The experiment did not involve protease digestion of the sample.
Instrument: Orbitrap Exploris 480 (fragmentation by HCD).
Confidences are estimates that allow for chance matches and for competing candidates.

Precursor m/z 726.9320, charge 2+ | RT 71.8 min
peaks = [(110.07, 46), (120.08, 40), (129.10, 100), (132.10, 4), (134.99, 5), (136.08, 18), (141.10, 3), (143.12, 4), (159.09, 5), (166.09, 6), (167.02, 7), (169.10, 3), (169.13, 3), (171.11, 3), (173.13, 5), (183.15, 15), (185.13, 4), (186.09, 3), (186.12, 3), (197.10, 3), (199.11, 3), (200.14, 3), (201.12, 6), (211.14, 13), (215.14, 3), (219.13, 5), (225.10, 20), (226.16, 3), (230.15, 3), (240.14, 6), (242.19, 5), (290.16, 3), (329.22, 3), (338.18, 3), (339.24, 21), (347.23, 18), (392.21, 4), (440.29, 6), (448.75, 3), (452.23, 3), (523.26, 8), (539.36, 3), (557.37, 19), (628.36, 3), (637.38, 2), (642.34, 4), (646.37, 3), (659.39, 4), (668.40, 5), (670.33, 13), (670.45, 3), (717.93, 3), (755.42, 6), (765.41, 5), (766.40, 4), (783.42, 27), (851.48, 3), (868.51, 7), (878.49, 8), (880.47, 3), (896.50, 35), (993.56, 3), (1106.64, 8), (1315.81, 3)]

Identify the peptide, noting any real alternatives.
HSLNAFLLPIKTV
Confidence: 99%

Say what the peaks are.
110.07  imm. H
120.08  imm. F
183.15  internal-LP-CO
186.09  internal-NA
197.10  a2
201.12  y2-H2O
211.14  internal-LP
219.13  y2
225.10  b2
230.15  internal-KT
242.19  internal-IK
329.22  y3-H2O
338.18  b3
339.24  internal-PIK
347.23  y3
392.21  b7(2+)
440.29  internal-PIKT
448.75  b8(2+)
452.23  b4
523.26  b5
539.36  y5-H2O
557.37  y5
642.34  a6
659.39  b12-H2O(2+)
668.40  b12(2+)
670.33  b6
670.45  y6
717.93  prec-H2O(2+)
755.42  a7
765.41  b7-H2O
783.42  b7
868.51  a8
878.49  b8-H2O
896.50  b8
993.56  b9
1106.64  b10
1315.81  y12

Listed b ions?
b2, b3, b4, b5, b6, b7, b8, b9, b10 and b12.

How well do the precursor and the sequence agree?
m/z calculated: 726.9323. Resulting error: -0.4 ppm.

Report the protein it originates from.
GMP synthase [glutamine-hydrolyzing] (GMPS, P49915, Homo sapiens), residues 505 to 517.

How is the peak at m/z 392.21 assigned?
The peak at m/z 392.21 comes from b7(2+), that is, the first 7 residues (HSLNAFL), charge 2+.